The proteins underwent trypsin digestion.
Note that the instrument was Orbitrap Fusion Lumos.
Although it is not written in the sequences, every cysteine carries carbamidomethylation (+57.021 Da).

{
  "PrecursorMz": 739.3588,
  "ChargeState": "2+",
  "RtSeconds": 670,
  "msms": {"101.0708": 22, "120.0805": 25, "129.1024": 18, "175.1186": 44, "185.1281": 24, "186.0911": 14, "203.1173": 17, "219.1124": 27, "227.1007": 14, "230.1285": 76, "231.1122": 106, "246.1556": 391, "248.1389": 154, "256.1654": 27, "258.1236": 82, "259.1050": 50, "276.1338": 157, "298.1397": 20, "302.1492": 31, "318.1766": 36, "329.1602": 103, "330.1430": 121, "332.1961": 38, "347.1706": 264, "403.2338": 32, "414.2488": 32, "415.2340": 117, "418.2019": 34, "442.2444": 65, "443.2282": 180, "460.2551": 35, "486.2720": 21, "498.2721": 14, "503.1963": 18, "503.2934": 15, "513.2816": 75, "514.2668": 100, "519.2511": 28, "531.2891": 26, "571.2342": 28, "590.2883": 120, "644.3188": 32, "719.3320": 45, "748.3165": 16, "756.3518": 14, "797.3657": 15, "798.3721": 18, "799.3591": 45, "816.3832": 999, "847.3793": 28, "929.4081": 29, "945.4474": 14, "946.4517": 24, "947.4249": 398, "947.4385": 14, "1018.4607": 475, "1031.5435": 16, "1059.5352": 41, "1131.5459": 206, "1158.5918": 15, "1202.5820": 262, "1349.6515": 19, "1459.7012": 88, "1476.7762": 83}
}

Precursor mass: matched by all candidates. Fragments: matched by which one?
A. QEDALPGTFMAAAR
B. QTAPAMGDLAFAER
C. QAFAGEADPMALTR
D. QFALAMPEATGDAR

Answer D: QFALAMPEATGDAR. Ion types: b and y; matched: 3 for A, 2 for B, 5 for C and 16 for D.

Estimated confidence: 0.99
Assigned peaks:
| m/z | ion |
|---|---|
| 175.1186 | y1 |
| 246.1556 | y2 |
| 418.2019 | y4 |
| 519.2511 | y5 |
| 590.2883 | y6 |
| 719.3320 | y7 |
| 816.3832 | y8 |
| 947.4249 | y9 |
| 1018.4607 | y10 |
| 1131.5459 | y11 |
| 1202.5820 | y12 |
| 1349.6515 | y13 |
| 276.1338 | b2 |
| 347.1706 | b3 |
| 460.2551 | b4 |
| 531.2891 | b5 |
| 798.3721 | y8-H2O |
| 799.3591 | y8-NH3 |
| 929.4081 | y9-H2O |
| 258.1236 | b2-H2O |
| 259.1050 | b2-NH3 |
| 329.1602 | b3-H2O |
| 330.1430 | b3-NH3 |
| 442.2444 | b4-H2O |
| 443.2282 | b4-NH3 |
| 513.2816 | b5-H2O |
| 514.2668 | b5-NH3 |
| 644.3188 | b6-H2O |
| 101.0708 | a1 |
| 248.1389 | a2 |
| 503.2934 | a5 |
| 185.1281 | int AL |
| 219.1124 | int FA |
| 227.1007 | int PE |
| 256.1654 | int ALA |
| 298.1397 | int PEA |
| 332.1961 | int FAL |
| 403.2338 | int FALA |
| 571.2342 | int PEATGD |
| 120.0805 | imm. F |